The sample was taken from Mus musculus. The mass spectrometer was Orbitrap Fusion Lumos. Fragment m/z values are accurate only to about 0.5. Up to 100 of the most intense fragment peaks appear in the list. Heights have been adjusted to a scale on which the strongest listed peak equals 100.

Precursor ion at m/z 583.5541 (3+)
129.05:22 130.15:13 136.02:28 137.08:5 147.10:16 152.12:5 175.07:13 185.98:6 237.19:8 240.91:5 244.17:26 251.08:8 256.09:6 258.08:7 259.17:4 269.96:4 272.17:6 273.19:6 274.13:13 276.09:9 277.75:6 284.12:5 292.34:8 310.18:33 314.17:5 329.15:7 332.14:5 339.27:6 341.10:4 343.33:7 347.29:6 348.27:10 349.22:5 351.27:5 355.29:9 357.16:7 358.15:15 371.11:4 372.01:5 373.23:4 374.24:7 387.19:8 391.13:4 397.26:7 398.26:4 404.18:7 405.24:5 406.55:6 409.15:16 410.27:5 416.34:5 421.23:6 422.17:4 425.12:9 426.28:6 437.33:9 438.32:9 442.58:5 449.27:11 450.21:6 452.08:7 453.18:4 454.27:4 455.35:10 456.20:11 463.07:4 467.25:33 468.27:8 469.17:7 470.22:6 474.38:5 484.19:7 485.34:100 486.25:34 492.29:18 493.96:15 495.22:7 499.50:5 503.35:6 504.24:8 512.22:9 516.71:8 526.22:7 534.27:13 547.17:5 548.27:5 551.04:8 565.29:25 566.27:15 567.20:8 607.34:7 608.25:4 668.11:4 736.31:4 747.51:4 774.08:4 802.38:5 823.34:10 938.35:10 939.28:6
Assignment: SGKNS(ph)QEDSEDSEEK
Match confidence: moderate
Not ruled out: S(ph)GKNSQEDSEDSEEK (very weak)
These differ only in where the modification sits.
Protein match: Nuclear ubiquitous casein and cyclin-dependent kinase substrate 1 (Nucks1, Q80XU3)
Organism: Mus musculus
Ion assignments, assuming the first:
mz,ion
129.05,y1-18
147.10,y1
276.09,y2
357.16,b7-98^2
456.20,b5-98
492.29,y4
534.27,y9^2
551.04,p-98^3
607.34,y5
736.31,y6
823.34,y7
938.35,y8
939.28,y8+i